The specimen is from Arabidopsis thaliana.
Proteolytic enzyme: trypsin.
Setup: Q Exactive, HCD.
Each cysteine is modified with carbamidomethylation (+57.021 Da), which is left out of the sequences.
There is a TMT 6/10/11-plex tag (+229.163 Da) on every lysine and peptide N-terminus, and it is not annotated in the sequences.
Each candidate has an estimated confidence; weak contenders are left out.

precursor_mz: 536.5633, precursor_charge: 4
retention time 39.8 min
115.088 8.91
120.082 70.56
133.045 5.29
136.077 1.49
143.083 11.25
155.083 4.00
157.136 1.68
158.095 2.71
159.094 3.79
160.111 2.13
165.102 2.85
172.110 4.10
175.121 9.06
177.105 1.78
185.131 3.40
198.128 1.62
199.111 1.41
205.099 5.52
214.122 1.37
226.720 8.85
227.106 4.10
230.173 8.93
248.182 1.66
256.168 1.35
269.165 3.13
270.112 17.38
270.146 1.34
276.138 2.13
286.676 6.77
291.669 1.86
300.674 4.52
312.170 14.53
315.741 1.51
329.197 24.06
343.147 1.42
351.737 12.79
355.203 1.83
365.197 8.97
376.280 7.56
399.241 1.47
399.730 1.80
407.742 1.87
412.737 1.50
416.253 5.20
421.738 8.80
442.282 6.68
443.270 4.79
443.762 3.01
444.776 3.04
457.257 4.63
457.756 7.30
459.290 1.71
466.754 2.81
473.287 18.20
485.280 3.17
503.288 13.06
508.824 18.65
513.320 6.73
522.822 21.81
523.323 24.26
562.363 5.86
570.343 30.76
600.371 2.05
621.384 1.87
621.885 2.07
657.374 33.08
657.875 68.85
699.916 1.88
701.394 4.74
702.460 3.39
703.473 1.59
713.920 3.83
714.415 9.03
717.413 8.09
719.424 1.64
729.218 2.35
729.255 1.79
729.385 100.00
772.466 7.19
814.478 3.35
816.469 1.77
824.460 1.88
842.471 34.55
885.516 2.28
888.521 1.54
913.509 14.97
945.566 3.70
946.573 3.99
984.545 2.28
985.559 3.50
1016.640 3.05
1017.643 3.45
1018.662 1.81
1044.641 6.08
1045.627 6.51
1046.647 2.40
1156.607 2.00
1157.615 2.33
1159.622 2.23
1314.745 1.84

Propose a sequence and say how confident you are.
KDWGVPGDLFGALPGR
Conf.: 98%
Not ruled out: none in contention

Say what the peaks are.
* 120.082 = imm F
* 158.095 = y1-NH3
* 159.094 = imm W
* 165.102 = y3++
* 175.121 = y1
* 230.173 = tag ion
* 270.112 = internal PGD
* 276.138 = internal FGA
* 312.170 = y3-NH3
* 329.197 = y3
* 351.737 = b2++
* 442.282 = y4
* 444.776 = b3++
* 473.287 = b4++
* 513.320 = y5
* 522.822 = b5++
* 523.323 = b5++ M+1
* 570.343 = y6
* 657.374 = b8++
* 702.460 = b2
* 703.473 = b2 M+1
* 713.920 = b9++
* 717.413 = y7
* 842.471 = b12-H2O++
* 945.566 = b4
* 946.573 = b4 M+1
* 984.545 = y10-H2O
* 1016.640 = a5
* 1017.643 = a5 M+1
* 1018.662 = a5 M+2
* 1044.641 = b5
* 1045.627 = b5 M+1
* 1046.647 = b5 M+2

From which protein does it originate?
Peroxiredoxin Q, chloroplastic (PRXQ, Q9LU86), residues 166 to 181; number of other genes with the same peptide: 2.

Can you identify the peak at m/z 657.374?
m/z 657.374, ion b8++, the first 8 residues (KDWGVPGD), charge 2+.

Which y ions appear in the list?
y1, y3, y4, y5, y6 and y7.

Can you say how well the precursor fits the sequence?
Calc. m/z 536.5571, error +11.6 ppm.